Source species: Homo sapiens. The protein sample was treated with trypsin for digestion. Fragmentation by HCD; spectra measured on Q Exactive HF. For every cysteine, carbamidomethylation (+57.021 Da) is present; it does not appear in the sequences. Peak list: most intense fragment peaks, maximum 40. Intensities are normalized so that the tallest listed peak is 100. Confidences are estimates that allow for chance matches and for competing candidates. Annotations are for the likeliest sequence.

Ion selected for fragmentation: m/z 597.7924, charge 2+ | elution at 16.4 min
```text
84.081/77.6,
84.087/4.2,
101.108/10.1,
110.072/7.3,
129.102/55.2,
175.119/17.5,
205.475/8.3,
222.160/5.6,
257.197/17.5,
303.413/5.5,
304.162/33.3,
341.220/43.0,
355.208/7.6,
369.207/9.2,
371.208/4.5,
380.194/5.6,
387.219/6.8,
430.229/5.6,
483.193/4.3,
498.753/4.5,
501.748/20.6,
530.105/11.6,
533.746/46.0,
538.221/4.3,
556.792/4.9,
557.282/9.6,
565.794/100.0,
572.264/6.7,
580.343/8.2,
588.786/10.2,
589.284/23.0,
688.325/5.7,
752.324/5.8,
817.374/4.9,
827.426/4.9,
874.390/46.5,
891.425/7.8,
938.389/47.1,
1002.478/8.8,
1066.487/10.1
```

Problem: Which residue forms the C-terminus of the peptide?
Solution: Arginine, symbol R.

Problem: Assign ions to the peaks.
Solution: 175.119: y1 | 304.162: y2 | 752.324: y6 | 938.389: y8 | 1066.487: y9 | 533.746: y9++ | 257.197: b2 | 891.425: b8 | 688.325: y6-CH4SO | 817.374: y7-CH4SO | 501.748: y9-CH4SO++ | 827.426: b8-CH4SO | 874.390: b8-NH3 | 101.108: a1 | 565.794: prec-CH4SO++ | 588.786: prec-H2O++ | 589.284: prec-NH3++ | 84.081: imm K-NH3

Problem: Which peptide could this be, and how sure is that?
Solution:
1. KKGEM(ox)TAEER [confident]

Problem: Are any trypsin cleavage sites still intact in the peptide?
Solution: Count: 2. Location: after K1 and K2.

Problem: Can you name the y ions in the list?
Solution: y1, y2, y6, y8 and y9.

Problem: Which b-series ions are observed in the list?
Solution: b2 and b8.